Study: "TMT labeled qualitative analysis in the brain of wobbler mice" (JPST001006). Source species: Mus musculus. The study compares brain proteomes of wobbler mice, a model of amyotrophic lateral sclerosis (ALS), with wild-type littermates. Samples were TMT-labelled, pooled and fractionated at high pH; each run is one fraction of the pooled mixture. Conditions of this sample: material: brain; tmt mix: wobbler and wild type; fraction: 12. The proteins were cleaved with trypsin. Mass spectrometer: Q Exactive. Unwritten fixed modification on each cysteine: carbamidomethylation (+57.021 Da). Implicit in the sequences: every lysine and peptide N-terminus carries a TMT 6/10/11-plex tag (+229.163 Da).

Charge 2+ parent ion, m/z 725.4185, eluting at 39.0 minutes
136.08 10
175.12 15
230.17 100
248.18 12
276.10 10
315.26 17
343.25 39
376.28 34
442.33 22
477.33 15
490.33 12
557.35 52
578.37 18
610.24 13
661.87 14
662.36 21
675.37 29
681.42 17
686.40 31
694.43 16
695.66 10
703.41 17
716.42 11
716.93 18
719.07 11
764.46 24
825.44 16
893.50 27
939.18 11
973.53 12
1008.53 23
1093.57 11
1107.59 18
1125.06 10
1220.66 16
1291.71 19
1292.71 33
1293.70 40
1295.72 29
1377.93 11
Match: LVDEWTTK
Estimated probability: 0.99
Modifications: only the fixed ones | Theoretical neutral mass: 1448.8281 Da | Precursor error: -3.9 ppm | Explained intensity: 53% | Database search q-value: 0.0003 | Protein match: Serine/threonine-protein kinase WNK2 (Wnk2, Q3UH66) | Measured neutral mass: 1448.822 Da
Matched peaks: 230.17: whole tag; 557.35: b3; 343.25: b1; 376.28: y1; 686.40: b4; 893.50: y5; 764.46: y4; 1008.53: y6; 442.33: b2; 578.37: y3; 716.93: prec-H2O++ isotope; 1107.59: y7; 315.26: a1; 477.33: y2; 973.53: b6; 716.42: prec-H2O++